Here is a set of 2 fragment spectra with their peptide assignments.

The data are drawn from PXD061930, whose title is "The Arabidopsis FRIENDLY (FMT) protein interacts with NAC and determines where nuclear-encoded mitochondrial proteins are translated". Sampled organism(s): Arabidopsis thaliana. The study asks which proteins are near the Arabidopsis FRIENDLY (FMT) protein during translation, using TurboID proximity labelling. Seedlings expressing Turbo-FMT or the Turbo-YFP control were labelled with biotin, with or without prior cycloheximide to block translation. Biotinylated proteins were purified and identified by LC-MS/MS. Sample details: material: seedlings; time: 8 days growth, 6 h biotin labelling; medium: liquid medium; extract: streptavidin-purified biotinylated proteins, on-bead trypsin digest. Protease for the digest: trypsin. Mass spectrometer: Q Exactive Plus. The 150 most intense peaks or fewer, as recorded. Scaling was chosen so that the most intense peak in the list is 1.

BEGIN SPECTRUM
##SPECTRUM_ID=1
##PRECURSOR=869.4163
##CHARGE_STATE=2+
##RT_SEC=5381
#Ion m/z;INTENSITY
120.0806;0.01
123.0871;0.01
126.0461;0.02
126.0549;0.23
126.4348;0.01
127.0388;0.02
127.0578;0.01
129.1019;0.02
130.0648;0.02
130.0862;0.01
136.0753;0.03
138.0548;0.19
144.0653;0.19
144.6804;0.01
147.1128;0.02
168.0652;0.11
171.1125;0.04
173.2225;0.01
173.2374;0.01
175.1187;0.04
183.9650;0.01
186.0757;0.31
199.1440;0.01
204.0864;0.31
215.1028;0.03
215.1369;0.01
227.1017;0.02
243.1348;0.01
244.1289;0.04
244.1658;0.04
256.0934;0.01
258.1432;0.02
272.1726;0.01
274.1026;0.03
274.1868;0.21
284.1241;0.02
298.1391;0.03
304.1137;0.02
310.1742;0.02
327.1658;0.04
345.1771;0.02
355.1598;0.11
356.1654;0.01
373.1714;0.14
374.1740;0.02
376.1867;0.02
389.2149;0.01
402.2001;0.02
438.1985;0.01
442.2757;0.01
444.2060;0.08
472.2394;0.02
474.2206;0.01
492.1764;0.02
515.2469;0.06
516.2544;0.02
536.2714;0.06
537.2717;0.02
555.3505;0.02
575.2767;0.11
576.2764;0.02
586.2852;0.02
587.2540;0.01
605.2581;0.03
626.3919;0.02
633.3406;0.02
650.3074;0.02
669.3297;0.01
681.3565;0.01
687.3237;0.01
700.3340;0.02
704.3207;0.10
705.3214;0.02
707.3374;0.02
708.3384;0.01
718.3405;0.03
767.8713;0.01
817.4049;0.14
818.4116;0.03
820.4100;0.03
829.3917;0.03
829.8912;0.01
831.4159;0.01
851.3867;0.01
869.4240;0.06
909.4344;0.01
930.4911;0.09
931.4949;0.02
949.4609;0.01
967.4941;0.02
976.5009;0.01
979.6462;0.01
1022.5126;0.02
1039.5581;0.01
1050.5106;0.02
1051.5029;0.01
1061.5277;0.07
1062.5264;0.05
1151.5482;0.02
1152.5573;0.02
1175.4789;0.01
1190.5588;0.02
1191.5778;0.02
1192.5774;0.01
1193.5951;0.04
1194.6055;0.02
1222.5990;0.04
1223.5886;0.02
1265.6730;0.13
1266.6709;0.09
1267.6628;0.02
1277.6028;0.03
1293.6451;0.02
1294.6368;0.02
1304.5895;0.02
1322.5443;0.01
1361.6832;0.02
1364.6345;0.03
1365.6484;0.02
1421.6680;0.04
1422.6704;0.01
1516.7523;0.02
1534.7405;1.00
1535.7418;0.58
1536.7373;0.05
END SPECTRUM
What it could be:
#1 IGSSEMLIEGEDVR and O-linked sugar of composition HexNAc1 (+203.079 Da), position not fixed by the fragments | 90%
Assignments:
138.0548	HexNAc fragment
144.0653	HexNAc fragment
168.0652	HexNAc-2H2O
171.1125	b2
175.1187	y1
186.0757	HexNAc-H2O
204.0864	HexNAc
215.1028	internal DV
215.1369	internal IE-CO
243.1348	internal IE
258.1432	b3
274.1868	y2
304.1137	internal SSE
327.1658	b4-H2O
345.1771	b4
356.1654	internal EML-H2O
374.1740	internal EML
389.2149	y3
474.2206	b5
575.2767	y5
576.2764	y5 isotope
587.2540	b6-H2O
605.2581	b6
700.3340	b7-H2O
704.3207	y6
705.3214	y6 isotope
718.3405	b7
767.8713	Y0++
817.4049	y7
818.4116	y7 isotope
930.4911	y8
931.4949	y8 isotope
1061.5277	y9
1062.5264	y9 isotope
1190.5588	y10
1277.6028	y11
1364.6345	y12
1365.6484	y12 isotope
1421.6680	y13
1422.6704	y13 isotope
1534.7405	Y0
1535.7418	Y0 isotope
1536.7373	Y0 2nd isotope

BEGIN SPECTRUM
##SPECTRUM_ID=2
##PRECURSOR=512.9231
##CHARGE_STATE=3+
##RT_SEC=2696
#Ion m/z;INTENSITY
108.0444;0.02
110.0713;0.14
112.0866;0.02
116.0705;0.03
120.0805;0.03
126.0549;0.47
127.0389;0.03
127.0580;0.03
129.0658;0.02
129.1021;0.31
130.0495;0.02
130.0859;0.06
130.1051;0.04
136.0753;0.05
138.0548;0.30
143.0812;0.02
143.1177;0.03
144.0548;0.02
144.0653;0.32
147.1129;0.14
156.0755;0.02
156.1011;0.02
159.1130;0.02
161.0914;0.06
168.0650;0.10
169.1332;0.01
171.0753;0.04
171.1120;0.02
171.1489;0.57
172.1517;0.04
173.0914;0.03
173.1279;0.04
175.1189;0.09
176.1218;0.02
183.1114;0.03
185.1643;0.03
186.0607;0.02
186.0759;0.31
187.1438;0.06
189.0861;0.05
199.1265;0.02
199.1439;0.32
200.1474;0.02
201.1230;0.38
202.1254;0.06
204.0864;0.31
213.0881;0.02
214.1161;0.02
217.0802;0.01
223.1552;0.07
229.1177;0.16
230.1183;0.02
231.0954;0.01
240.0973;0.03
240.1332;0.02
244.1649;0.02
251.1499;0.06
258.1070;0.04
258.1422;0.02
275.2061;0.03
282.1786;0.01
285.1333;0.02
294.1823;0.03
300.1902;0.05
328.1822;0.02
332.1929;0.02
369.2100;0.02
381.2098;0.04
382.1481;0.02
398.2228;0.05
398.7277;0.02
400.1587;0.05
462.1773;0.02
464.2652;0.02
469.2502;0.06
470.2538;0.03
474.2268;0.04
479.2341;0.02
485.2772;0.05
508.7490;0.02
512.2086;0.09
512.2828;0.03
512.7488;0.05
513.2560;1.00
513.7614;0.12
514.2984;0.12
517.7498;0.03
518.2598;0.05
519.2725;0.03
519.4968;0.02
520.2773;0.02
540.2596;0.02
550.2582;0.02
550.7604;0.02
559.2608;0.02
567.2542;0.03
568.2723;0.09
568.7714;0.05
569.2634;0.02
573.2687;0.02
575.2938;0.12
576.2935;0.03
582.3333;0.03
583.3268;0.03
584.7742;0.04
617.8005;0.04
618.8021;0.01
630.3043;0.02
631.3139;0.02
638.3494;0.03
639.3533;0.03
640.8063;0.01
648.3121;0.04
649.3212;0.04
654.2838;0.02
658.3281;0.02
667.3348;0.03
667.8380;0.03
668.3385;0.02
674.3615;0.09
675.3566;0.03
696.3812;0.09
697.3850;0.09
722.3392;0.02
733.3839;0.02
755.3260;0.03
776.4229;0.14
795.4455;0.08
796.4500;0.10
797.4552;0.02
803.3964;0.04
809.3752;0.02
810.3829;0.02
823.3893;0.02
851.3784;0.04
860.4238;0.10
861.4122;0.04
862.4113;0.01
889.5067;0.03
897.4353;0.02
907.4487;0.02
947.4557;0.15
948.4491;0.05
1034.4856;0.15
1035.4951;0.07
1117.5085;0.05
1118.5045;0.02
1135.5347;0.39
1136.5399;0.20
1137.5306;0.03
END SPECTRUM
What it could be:
#1 VVTSSGEVGHSFK and O-linked sugar of composition HexNAc1 (+203.079 Da), position not fixed by the fragments | 90%
Assignments:
110.0713	imm(H)
120.0805	imm(F)
129.1021	y1-H2O
130.0859	y1-NH3
130.1051	y1-H2O isotope
138.0548	HexNAc fragment
144.0653	HexNAc fragment
147.1129	y1
161.0914	internal TS-CO
168.0650	HexNAc-2H2O
171.0753	internal TS-H2O
171.1489	a2
172.1517	a2 isotope
173.1279	internal VT-CO
183.1114	internal VT-H2O
186.0759	HexNAc-H2O
189.0861	internal TS
199.1439	b2
200.1474	b2 isotope
201.1230	internal VT
202.1254	internal VT isotope
204.0864	HexNAc
229.1177	internal EV
230.1183	internal EV isotope
294.1823	y2
300.1902	b3
369.2100	b4-H2O
381.2098	y3
474.2268	y9++
517.7498	y10++
568.2723	y11++
568.7714	y11++ isotope
575.2938	y5
576.2935	y5 isotope
617.8005	y12++
667.3348	Y0++
667.8380	Y0++ isotope
668.3385	Y0++ 2nd isotope
674.3615	y6
803.3964	y7
860.4238	y8
947.4557	y9
1034.4856	y10
1035.4951	y10 isotope
1117.5085	y11-H2O
1118.5045	y11-H2O isotope
1135.5347	y11
1136.5399	y11 isotope